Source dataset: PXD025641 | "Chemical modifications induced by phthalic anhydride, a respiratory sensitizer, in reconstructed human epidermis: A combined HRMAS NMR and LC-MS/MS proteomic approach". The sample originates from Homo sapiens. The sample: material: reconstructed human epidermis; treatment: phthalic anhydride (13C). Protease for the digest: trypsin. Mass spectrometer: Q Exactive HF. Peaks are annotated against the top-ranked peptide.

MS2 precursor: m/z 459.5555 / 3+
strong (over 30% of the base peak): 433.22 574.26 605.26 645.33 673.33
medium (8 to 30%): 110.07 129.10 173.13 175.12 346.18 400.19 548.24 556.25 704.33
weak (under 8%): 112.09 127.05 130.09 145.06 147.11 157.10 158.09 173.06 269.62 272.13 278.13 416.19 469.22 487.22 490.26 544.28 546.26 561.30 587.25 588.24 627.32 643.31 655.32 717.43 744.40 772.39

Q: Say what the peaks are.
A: {"605.26": "y6", "673.33": "b6", "433.22": "y4", "574.26": "b5", "645.33": "a6", "556.25": "b5-H2O", "704.33": "y7", "548.24": "y5", "175.12": "y1", "129.10": "VG-CO internal", "346.18": "y3", "400.19": "b3", "546.26": "a5", "157.10": "VG internal", "587.25": "y6-H2O", "127.05": "SG-H2O internal", "772.39": "b7", "744.40": "a7", "173.06": "GD internal", "158.09": "y1-NH3", "416.19": "y4-NH3", "145.06": "SG internal", "272.13": "y2-NH3", "655.32": "b6-H2O", "112.09": "Imm-R-NH3", "469.22": "b4-H2O"}

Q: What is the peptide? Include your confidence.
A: RQDSSVVGDSGNR (0.99)

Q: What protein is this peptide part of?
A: Filaggrin (FLG, P20930), residues 1700 to 1712.